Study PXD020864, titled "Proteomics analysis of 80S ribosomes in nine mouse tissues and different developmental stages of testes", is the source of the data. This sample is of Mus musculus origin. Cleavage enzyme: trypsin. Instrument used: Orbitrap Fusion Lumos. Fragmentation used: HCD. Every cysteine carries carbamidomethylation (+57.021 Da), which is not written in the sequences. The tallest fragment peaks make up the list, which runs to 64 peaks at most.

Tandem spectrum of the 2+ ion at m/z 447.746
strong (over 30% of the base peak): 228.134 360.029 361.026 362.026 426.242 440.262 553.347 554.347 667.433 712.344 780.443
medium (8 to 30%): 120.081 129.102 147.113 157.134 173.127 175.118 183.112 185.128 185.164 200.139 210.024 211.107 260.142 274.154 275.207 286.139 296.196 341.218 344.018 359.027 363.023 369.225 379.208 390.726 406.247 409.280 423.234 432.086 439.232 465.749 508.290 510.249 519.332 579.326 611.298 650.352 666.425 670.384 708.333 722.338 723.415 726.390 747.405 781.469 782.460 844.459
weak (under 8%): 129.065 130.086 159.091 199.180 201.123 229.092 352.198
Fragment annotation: {"120.081": "imm F", "129.102": "y1-H2O", "130.086": "y1-NH3", "147.113": "y1", "229.092": "b3", "275.207": "y2", "390.726": "y7²⁺", "406.247": "y3", "439.232": "prec-NH3²⁺", "519.332": "y4", "723.415": "y6", "780.443": "y7"}
Peptide: [+43.0058]-AGGFLMKK
ID confidence: low, 40%
Precursor neutral mass: 893.477 Da